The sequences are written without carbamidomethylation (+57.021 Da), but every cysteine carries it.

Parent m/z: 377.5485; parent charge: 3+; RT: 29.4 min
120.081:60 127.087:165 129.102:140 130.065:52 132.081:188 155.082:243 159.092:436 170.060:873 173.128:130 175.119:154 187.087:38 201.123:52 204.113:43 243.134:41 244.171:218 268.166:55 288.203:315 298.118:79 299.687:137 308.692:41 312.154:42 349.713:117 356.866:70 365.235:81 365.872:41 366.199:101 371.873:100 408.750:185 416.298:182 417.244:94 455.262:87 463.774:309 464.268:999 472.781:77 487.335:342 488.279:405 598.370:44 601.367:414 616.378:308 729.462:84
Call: WQSLEAKLR, confident
Molecular formula: C51H83N15O14 | Calculated mass: 1129.6244 Da | Precursor mass error: -0.6 ppm | Matched intensity: 57% | Bond coverage: 8 of 8 | Neutral mass: 1129.624 Da | Residues whose order the peaks leave open: none
Assigned peaks: 159.09 = imm. W, 173.13 = int. SL-CO, 175.12 = y1, 201.12 = int. SL, 243.13 = int. LE, 244.17 = y4^2, 288.20 = y2, 298.12 = b2-NH3, 299.69 = y5-H2O^2, 308.69 = y5^2, 365.24 = y6^2, 371.87 = p-NH3^3, 408.75 = y7^2, 416.30 = y3, 463.77 = y8-H2O^2, 464.27 = y8-NH3^2, 472.78 = y8^2, 487.34 = y4, 598.37 = y5-H2O, 616.38 = y5, 729.46 = y6

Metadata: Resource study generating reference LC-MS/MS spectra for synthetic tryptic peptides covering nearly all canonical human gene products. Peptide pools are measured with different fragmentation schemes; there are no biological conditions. Sample conditions: run type: standard. Ions fragmented via HCD. Source: synthetic peptides.